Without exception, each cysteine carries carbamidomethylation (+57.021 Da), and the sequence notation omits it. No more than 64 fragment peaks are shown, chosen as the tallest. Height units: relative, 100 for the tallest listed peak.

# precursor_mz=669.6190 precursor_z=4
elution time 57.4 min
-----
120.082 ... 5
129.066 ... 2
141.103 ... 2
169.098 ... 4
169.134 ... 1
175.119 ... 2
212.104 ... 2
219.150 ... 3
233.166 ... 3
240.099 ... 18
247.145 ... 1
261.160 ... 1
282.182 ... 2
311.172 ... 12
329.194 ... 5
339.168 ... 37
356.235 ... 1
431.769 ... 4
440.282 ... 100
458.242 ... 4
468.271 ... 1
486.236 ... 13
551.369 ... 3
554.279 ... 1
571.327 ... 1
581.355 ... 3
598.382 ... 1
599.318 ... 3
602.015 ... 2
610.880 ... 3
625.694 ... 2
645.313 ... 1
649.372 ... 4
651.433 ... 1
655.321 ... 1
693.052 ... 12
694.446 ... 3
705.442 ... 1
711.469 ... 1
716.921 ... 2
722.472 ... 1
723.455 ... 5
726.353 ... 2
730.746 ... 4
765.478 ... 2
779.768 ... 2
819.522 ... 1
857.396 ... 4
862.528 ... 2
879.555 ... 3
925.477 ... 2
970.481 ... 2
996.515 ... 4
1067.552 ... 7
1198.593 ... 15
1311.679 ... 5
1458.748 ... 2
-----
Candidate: [-17.0265]-QQVFIMAATNRPDIIDPAILRPGR - 99%
Modified residues: cyclisation to pyroglutamate on the N-terminus
Theoretical neutral mass: 2674.4377 Da
Cleavages seen: 14 of 23
Protein match: Nuclear valosin-containing protein-like (NVL, O15381)
Species: Homo sapiens
Interpreted peaks: 120.082 immonium F, 141.103 internal PA-28, 169.098 internal PA, 175.119 y1, 212.104 a2, 219.150 internal VF-28, 233.166 internal FI-28, 240.099 b2, 247.145 internal VF, 261.160 internal FI, 282.182 internal PAI, 311.172 a3, 329.194 y3, 339.168 b3, 356.235 y6(2+), 431.769 y8-17(2+), 440.282 y8(2+), 458.242 a4, 468.271 y4-17, 486.236 b4, 551.369 internal PAILR, 571.327 a5, 581.355 y5-17, 598.382 y5, 599.318 b5, 602.015 y16(3+), 610.880 y11(2+), 625.694 y17(3+), 649.372 y18(3+), 693.052 y19(3+), 711.469 y6, 716.921 y13(2+), 730.746 y20(3+), 765.478 y7-17, 779.768 y21(3+), 862.528 y8-17, 879.555 y8

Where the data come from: Species of origin: Homo sapiens. Proteolysis: trypsin. Method used for fragmentation: HCD.